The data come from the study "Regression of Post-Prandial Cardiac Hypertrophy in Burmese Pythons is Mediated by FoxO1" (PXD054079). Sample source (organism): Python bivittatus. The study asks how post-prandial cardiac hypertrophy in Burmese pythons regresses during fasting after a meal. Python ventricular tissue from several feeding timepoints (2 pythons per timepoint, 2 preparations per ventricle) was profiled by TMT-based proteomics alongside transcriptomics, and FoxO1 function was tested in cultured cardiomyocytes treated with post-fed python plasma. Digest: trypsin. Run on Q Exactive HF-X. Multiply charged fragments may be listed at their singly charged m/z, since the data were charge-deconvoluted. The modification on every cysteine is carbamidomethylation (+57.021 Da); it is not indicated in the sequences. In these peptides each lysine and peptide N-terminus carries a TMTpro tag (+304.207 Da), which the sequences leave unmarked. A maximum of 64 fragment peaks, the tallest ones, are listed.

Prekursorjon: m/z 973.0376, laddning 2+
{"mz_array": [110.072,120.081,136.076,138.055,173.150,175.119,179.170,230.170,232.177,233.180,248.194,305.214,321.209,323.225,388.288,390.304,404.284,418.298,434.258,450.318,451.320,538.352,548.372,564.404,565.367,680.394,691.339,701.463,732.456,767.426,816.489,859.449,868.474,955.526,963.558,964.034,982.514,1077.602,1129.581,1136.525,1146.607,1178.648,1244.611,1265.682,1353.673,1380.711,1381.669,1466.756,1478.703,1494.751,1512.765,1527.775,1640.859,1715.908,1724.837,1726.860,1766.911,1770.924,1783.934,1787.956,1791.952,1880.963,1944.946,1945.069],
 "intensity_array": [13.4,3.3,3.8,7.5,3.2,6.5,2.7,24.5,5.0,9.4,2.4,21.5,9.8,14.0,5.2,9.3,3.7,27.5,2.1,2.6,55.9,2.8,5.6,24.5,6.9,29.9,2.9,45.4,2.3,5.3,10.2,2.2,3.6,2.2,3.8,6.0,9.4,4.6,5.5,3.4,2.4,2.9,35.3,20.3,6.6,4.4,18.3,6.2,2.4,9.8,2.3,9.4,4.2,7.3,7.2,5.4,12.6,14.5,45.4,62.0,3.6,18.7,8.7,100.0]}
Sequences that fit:
- LFDSTNFDHLK [99%]
Chemical formula: C77[13C]14H139N17[15N]4O25
Calculated mass: 1944.0602 Da
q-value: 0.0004
Species: Python bivittatus
Precursor neutral mass: 1944.061 Da
Order taken from the database: none
Annotation: 110.072 imm(H); 120.081 imm(F); 305.214 whole tag; 390.304 a1; 418.298 b1; 451.320 y1; 564.404 y2; 565.367 b2; 680.394 b3; 691.339 b9(2+); 701.463 y3; 767.426 b4; 816.489 y4; 868.474 b5; 963.558 y5; 964.034 prec-H2O(2+); 982.514 b6; 1077.602 y6; 1129.581 b7; 1178.648 y7; 1244.611 b8; 1265.682 y8; 1353.673 a9; 1380.711 y9; 1381.669 b9; 1466.756 a10; 1494.751 b10; 1527.775 y10; 1945.069 prec